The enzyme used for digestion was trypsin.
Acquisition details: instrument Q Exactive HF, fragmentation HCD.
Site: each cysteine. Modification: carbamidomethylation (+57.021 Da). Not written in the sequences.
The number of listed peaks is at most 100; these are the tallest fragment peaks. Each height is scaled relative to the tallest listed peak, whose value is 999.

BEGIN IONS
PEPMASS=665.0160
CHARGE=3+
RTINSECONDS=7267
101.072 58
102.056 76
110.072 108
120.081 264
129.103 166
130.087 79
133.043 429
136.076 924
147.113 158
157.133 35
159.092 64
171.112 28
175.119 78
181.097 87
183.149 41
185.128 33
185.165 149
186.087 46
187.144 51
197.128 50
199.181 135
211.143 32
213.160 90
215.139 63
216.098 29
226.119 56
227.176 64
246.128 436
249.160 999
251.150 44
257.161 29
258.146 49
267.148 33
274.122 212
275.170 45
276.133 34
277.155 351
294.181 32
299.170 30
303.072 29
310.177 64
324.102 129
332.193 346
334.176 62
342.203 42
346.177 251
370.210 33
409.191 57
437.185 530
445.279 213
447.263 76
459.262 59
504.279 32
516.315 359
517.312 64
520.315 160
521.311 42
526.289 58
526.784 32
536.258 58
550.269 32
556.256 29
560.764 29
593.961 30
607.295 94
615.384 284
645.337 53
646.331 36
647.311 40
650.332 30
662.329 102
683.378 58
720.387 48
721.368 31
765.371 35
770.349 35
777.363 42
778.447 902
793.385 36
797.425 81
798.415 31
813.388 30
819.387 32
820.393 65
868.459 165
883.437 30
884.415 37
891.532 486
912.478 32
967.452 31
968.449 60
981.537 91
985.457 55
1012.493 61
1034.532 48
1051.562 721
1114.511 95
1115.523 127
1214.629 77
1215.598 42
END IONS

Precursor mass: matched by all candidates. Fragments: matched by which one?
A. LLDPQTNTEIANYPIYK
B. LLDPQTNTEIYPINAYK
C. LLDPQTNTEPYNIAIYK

Best fit: A

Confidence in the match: confident, 99%
Fragment matches:
* 101.072 = immonium Q
* 102.056 = immonium E
* 129.103 = y1-H2O
* 130.087 = y1-NH3
* 136.076 = immonium Y
* 147.113 = y1
* 199.181 = a2
* 227.176 = b2
* 310.177 = y2
* 342.203 = b3
* 520.315 = y4
* 683.378 = y5
* 797.425 = y6
* 868.459 = y7
* 981.537 = y8
* 1012.493 = b9
Probable second peptide in the scan: LYCIYVAIGQK, 2+, precursor 664.36. Ions: y2 275.170, b2 277.155, y3 332.193, b3 437.185, y4 445.279, y5 516.315, b4 550.269, y6 615.384, y7 778.447, b7 883.437, y8 891.532, y9 1051.562, y10 1214.629